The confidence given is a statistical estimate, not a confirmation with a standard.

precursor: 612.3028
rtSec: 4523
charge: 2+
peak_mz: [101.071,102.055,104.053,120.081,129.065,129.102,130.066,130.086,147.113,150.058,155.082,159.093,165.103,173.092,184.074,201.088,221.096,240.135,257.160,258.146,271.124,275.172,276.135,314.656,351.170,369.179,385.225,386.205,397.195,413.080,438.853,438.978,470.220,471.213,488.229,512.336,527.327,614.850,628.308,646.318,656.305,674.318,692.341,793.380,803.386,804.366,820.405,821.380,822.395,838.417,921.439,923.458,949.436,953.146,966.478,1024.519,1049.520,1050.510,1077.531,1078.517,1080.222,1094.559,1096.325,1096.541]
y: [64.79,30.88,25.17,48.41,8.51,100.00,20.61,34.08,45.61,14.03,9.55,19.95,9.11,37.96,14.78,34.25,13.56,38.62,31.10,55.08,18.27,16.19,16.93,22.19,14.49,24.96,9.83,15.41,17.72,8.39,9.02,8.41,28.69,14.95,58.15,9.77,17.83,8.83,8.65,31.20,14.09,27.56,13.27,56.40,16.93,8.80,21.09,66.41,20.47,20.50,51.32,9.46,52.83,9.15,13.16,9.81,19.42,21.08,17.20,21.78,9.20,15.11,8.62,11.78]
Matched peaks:
147.113: y1
275.172: y2
1094.559: y8
201.088: b2
488.229: b4
821.380: b6
949.436: b7
129.102: y1-H2O
130.086: y1-NH3
257.160: y2-H2O
258.146: y2-NH3
386.205: y3-NH3
1077.531: y8-NH3
470.220: b4-H2O
656.305: b5-H2O
102.055: a1
173.092: a2
793.380: a6
921.439: a7
276.135: int. FQ
101.071: Q immonium
104.053: M immonium
120.081: F immonium
159.093: W immonium
Best match: EAMRWFQQK
Confidence: confident
Modifications: none; Formula: C55H82N16O14S; Calculated monoisotopic mass: 1222.5917 Da; Precursor neutral mass: 1222.591 Da; Order taken from the database: M3-R4, W5-F6

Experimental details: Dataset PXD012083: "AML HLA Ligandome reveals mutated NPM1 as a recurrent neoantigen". Taxonomy: Homo sapiens. Recorded for this sample: material: peripheral blood mononuclear cells; clinical group: acute myeloid leukemia; extract: HLA-bound peptides (immunoprecipitation). These peptides were analyzed without prior protease digestion. Fragmentation type: HCD.